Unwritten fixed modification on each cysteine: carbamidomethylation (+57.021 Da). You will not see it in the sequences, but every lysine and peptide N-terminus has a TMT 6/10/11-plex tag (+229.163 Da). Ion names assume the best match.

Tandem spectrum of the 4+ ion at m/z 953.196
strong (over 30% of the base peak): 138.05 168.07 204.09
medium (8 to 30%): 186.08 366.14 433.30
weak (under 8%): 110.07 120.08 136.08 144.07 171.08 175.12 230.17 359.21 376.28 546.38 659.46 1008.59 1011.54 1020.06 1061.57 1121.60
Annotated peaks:
imm Y 136.08
oxonium HexNAc fragment 138.05
oxonium HexNAc fragment 144.07
oxonium HexNAc-2H2O 168.07
oxonium HexNAc-H2O 186.08
oxonium HexNAc 204.09
cleaved tag 230.17
b1 359.21
oxonium HexHexNAc 366.14
y1 376.28
y2 433.30
y3 546.38
y4 659.46
y7 1008.59
Y0++ 1020.06
Y1++ 1121.60
ID: EAGNITTDGYEILGK plus an N-glycan near 1769 Da; its composition is open, taking the precursor as the M+2 isotope peak
Confidence in the match: 0.90
Neutral mass: 3808.755 Da

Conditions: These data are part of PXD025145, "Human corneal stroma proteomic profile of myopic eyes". Organism of origin: Homo sapiens. Proteolysis: trypsin. Measured on Q Exactive (HCD).